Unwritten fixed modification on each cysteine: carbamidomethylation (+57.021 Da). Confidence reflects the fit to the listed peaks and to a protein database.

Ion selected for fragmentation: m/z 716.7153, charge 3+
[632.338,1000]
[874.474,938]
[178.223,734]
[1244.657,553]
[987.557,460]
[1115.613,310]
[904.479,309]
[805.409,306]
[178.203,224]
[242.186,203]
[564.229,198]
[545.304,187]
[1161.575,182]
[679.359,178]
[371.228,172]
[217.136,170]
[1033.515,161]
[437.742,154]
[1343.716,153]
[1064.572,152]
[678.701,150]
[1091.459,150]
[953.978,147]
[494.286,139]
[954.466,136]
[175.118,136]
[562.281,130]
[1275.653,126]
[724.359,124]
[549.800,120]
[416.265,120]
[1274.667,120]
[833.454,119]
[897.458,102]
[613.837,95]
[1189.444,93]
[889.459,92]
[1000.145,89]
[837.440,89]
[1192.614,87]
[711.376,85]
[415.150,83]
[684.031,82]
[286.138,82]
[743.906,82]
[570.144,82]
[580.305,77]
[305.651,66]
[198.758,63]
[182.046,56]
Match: LKEYEAAVEQLK(gg)SEQIR
Posterior probability: 0.99
Molecular formula: C93H154N26O32 | Calculated monoisotopic mass: 2147.1222 Da | Precursor error: +0.8 ppm | Intensity explained: 61% | Bonds covered: 11 of 16 | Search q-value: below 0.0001 | Order not shown by the fragments: L1-K2, Y4-A7, Q15-I16
Assigned peaks: 175.118 -> y1 +R | 416.265 -> y3 +QI | 545.304 -> y4 +E | 632.338 -> y5 +S | 874.474 -> y6 +K(gg) | 437.742 -> y6^2+ | 987.557 -> y7 +L | 494.286 -> y7^2+ | 1115.613 -> y8 +Q | 1244.657 -> y9 +E | 1343.716 -> y10 +V | 889.459 -> y14^2+ | 953.978 -> y15^2+ +E | 242.186 -> b2 +LK | 371.228 -> b3 +E | 805.409 -> b7 | 904.479 -> b8 +V | 1033.515 -> b9 +E | 1161.575 -> b10 +Q | 1274.667 -> b11 +L | 549.800 -> y8-NH3^2+ | 613.837 -> y9-H2O^2+

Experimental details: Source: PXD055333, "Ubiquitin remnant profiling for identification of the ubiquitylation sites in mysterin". Sampled organism(s): Homo sapiens. Recorded for this sample: strain: HEK293T; material: cells; genotype: mysterin ATPase mutant (K2426A/K2775A) overexpression; extract: K-ε-GG ubiquitin remnant peptide enrichment. Peptides were produced with trypsin as the protease. Fragmentation was carried out by HCD, with Orbitrap Fusion Lumos as the instrument.